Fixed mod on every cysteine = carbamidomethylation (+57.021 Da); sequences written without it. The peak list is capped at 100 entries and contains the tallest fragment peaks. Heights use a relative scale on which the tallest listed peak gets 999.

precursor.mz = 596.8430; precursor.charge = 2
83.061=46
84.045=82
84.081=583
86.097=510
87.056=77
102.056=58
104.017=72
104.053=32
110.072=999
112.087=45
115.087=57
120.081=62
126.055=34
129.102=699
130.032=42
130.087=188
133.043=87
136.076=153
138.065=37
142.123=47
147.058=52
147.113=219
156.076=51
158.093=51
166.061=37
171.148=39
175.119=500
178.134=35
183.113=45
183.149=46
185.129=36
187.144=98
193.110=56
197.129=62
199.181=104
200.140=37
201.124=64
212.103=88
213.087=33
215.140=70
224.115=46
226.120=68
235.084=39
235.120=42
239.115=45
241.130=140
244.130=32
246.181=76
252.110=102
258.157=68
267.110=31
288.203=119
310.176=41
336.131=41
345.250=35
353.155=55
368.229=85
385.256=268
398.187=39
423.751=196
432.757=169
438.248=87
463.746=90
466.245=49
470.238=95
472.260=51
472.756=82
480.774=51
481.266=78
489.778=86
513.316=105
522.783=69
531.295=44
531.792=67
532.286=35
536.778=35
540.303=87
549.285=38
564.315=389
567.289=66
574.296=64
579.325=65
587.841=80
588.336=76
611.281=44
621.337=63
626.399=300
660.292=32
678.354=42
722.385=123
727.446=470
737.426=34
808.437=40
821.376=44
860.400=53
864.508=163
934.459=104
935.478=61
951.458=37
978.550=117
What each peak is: y1 175.119; y2 288.203; y3 385.256; y4 513.316; y5 626.399; y6 727.446; y7 864.508; y7++ 432.757; y8 978.550; y8++ 489.778; y9++ 540.303; b2 215.140; b4 466.245; b5 567.289; b7 808.437; y1-NH3 158.093; y3-NH3 368.229; y7-H2O++ 423.751; y8-H2O++ 480.774; y8-NH3++ 481.266; y9-H2O++ 531.295; y9-NH3++ 531.792; b2-H2O 197.129; a2 187.144; a4 438.248; parent-H2O++ 587.841; parent-NH3++ 588.336; int. NH-CO 224.115; int. QP 226.120; int. HT 239.115; int. NH 252.110; int. TNH 353.155; immonium Q-NH3 84.045; immonium L/I 86.097; immonium N 87.056; immonium H 110.072; immonium R-NH3 112.087
Likeliest peptide: LTNHTLQPIR [99%]
Theoretical neutral mass: 1191.6724 Da; Matched intensity: 51%; Bonds covered: 9 of 9; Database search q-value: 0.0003; Protein match: Enoyl-[acyl-carrier-protein] reductase, mitochondrial (M513_04024, A0A085NSU2); Measured neutral mass: 1191.671 Da; Residues whose order the peaks leave open: none

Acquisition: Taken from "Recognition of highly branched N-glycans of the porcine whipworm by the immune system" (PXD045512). Species sampled: Trichuris suis. Proteins were cut into peptides with trypsin. The instrument in this experiment was Q Exactive.